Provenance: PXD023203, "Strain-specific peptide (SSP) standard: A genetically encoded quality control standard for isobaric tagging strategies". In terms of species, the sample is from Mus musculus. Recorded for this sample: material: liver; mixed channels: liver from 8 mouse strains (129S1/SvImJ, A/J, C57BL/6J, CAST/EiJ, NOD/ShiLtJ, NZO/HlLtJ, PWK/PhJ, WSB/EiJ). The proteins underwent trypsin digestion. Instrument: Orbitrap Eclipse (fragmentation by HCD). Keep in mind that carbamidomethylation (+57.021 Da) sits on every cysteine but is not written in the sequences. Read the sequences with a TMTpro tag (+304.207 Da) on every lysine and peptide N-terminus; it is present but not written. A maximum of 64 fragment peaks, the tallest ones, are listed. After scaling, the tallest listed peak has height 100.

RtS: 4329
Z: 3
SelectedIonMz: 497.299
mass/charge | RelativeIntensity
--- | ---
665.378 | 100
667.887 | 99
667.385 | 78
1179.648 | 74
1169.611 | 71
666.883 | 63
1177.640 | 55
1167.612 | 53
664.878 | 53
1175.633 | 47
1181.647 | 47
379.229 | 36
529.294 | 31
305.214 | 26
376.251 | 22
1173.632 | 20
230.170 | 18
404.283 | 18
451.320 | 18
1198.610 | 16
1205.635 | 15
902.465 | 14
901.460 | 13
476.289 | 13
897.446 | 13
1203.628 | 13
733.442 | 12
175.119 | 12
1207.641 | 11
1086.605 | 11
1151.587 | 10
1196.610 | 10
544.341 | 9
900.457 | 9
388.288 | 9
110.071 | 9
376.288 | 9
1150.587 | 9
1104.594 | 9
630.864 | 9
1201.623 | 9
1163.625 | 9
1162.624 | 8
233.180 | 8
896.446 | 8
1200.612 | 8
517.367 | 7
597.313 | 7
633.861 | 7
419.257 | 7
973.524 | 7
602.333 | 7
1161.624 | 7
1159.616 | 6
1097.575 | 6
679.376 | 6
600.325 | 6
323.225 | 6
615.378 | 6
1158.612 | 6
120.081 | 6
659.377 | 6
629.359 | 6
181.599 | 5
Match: no peptide assigned